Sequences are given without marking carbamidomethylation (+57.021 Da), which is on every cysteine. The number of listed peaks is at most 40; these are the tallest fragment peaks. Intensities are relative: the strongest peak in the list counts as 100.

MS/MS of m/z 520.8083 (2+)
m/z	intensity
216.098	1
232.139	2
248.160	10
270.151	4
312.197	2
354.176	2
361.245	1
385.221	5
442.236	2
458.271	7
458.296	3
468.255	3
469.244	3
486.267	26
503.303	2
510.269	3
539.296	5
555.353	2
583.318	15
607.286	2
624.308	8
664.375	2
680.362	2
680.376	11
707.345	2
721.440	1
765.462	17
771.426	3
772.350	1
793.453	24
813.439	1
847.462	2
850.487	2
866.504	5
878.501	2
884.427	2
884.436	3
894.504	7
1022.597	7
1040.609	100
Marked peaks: 248.160 y2 +TK, 361.245 y3 +I, 458.296 y4 +P, 555.353 y5 +P, 771.426 y7 +DT, 385.221 b3 +LRD, 486.267 b4 +T, 583.318 b5 +P, 680.376 b6 +P, 793.453 b7 +I, 894.504 b8 +T, 468.255 b4-H2O, 469.244 b4-NH3, 458.271 a4, 765.462 a7, 866.504 a8, 1040.609 prec
Peptide: LRDTPPITK (almost certain)
Molecular formula: C46H81N13O14 | Mass error: -0.5 ppm | Explained intensity: 80% | Cleavages seen: 7 of 8 | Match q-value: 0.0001 | Organism: Caulobacter vibrioides

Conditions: The sample originates from Caulobacter vibrioides NA1000. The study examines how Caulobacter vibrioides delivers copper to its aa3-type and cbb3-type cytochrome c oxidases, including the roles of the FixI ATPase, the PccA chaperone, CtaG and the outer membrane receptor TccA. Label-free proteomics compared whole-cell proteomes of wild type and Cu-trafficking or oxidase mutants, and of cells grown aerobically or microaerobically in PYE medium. The sample: strain: NA1000; material: whole cells. Digested with trypsin. The instrument was timsTOF Pro.